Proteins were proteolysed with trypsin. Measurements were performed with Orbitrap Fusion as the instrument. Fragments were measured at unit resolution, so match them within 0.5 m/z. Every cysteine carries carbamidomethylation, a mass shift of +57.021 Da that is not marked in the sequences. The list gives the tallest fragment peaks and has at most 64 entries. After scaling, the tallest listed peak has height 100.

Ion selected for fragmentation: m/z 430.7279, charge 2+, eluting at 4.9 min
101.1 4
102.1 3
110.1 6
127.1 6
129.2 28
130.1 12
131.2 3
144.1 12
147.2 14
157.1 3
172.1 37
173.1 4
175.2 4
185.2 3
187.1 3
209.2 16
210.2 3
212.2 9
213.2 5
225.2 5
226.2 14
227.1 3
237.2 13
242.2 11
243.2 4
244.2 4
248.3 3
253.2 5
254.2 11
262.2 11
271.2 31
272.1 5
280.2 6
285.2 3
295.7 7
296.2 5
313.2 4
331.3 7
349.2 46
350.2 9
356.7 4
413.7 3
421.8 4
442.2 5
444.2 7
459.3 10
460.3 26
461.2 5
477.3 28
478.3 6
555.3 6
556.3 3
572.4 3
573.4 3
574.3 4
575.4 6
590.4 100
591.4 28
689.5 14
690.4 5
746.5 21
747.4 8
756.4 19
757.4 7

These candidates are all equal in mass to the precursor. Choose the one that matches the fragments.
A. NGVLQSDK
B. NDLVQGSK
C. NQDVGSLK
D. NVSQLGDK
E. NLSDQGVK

Option A. How many b and y ions does each candidate match? 10 for A, 4 for B, 3 for C, 4 for D and 2 for E.

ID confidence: confident
What each peak is: 129.2 [y1-H2O], 144.1 [a2], 147.2 [y1], 172.1 [b2], 244.2 [y2-H2O], 253.2 [b3-H2O], 254.2 [b3-NH3], 262.2 [y2], 271.2 [b3], 295.7 [y5^2], 331.3 [y3-H2O], 349.2 [y3], 350.2 [y3 iso1], 459.3 [y4-H2O], 460.3 [y4-NH3], 461.2 [y4-NH3 iso1], 477.3 [y4], 478.3 [y4 iso1], 572.4 [y5-H2O], 590.4 [y5], 591.4 [y5 iso1], 689.5 [y6], 690.4 [y6 iso1], 746.5 [y7], 747.4 [y7 iso1]